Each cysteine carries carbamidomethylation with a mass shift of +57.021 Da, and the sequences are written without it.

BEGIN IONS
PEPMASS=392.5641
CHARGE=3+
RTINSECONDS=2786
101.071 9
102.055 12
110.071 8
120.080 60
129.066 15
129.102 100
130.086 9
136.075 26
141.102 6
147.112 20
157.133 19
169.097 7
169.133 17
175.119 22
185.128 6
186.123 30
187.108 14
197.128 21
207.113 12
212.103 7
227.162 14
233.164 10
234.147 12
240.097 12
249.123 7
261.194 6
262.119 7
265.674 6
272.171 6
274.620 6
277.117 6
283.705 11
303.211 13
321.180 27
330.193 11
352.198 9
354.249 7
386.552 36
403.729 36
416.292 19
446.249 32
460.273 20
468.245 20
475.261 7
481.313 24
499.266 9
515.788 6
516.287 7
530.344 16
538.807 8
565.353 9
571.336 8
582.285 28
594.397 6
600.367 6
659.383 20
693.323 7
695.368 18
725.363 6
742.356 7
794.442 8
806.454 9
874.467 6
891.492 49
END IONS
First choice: VGKPVINFSSK
Assignment confidence: very strong
Modifications: none
Elemental formula: C54H90N14O15
Mass error: -0.5 ppm
Stretches of unproven order: G2-K3
Peaks accounted for: [(147.112, "y1"), (234.147, "y2"), (321.180, "y3"), (468.245, "y4"), (582.285, "y5"), (695.368, "y6"), (794.442, "y7"), (891.492, "y8"), (446.249, "y8(2+)"), (538.807, "y10(2+)"), (481.313, "b5"), (594.397, "b6"), (130.086, "y1-NH3"), (874.467, "y8-NH3"), (129.102, "a2"), (169.133, "PV-CO internal"), (186.123, "GK internal"), (197.128, "PV internal"), (262.119, "NF internal"), (120.080, "imm(F)")]

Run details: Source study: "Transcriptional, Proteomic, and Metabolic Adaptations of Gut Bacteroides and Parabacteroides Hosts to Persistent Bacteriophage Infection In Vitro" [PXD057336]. Protease: trypsin. MS instrument: Orbitrap Exploris 480 | fragmentation: HCD.